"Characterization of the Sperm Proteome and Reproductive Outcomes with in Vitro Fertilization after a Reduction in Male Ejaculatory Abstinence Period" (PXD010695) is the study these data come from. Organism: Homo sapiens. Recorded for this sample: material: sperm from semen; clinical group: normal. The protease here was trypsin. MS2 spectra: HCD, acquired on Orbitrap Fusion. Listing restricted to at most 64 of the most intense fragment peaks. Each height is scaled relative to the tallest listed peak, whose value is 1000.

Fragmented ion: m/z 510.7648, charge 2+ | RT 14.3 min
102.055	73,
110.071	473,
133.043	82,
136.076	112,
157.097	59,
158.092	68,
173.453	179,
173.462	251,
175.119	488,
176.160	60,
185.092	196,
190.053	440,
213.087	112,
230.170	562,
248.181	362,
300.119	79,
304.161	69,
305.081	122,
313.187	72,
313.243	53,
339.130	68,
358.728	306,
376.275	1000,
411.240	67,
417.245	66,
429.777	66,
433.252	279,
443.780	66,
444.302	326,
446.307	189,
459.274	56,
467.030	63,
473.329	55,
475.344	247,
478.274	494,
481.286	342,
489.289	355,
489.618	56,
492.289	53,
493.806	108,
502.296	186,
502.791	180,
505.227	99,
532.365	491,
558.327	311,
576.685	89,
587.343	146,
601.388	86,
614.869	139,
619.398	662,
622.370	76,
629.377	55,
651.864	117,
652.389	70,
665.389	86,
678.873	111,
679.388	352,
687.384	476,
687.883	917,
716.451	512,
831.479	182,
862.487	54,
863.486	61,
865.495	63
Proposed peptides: {"(ac)-M(ox)DPSGVK(tmt)": "99%"}
Calculated mass: 1019.5160 Da
Error: -1.0 ppm
Matched intensity: 34%
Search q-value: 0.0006
Protein match: Spectrin alpha chain, non-erythrocytic 1 (SPTAN1, Q13813)
Location: 1-7
Protein's organism: Homo sapiens
Measured neutral mass: 1019.515 Da
Residues the ladder does not order: none
What each peak is: 190.053: b1, 230.170: whole tag, 300.119: DPS internal, 305.081: b2, 358.728: y5(2+), 376.275: y1, 475.344: y2, 532.365: y3, 601.388: y4-H2O, 619.398: y4, 716.451: y5, 831.479: y6